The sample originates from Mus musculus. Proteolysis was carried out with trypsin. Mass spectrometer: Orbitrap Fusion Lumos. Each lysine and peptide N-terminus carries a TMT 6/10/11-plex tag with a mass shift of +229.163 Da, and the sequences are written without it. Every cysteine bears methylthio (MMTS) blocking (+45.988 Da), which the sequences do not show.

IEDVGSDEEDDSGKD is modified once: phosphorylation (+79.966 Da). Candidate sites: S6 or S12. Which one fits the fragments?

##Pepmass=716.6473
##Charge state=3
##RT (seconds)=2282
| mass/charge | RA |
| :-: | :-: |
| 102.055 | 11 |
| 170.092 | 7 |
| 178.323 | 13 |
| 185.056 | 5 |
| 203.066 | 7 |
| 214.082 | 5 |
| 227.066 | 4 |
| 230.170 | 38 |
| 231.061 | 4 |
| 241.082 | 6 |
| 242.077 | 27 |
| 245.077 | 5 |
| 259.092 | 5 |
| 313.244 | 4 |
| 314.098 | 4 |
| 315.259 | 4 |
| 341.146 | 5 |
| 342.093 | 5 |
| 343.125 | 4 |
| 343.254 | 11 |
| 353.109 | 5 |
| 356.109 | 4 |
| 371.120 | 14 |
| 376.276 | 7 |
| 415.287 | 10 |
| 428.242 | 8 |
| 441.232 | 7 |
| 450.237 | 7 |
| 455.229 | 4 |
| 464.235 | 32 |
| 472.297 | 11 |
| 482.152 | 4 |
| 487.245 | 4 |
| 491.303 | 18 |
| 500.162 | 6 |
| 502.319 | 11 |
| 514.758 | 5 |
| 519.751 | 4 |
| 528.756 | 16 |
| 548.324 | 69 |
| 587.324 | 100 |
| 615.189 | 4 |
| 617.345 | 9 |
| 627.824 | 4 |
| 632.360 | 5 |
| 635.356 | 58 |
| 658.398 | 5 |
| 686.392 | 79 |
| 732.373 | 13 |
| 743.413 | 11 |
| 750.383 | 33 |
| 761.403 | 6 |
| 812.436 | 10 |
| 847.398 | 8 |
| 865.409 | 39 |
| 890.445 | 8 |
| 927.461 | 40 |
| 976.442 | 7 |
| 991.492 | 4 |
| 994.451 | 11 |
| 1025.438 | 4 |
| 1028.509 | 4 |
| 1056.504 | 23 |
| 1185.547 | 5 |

The modification resides on S6; written in full, IEDVGS[+79.9663]DEEDDSGKD. Compatible with y4 at 635.356, y5 at 750.383 and y6 at 865.409: S6. Not compatible: S12.

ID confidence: 99%
Fragment matches:
- 491.303: y2
- 548.324: y3
- 635.356: y4
- 750.383: y5
- 865.409: y6
- 994.451: y7
- 343.254: b1
- 472.297: b2
- 587.324: b3
- 686.392: b4
- 743.413: b5
- 1025.438: b7
- 617.345: y4-H2O
- 732.373: y5-H2O
- 847.398: y6-H2O
- 976.442: y7-H2O
- 812.436: b6-H3PO4
- 927.461: b7-H3PO4
- 1056.504: b8-H3PO4
- 1185.547: b9-H3PO4
- 315.259: a1
- 658.398: a4
- 185.056: DS-H2O internal
- 203.066: DS internal
- 227.066: ED-H2O internal
- 231.061: DD internal
- 241.082: EE-H2O internal
- 245.077: ED internal
- 259.092: EE internal
- 415.287: GK internal
- 502.319: SGK internal
- 102.055: imm. E
- 230.170: whole tag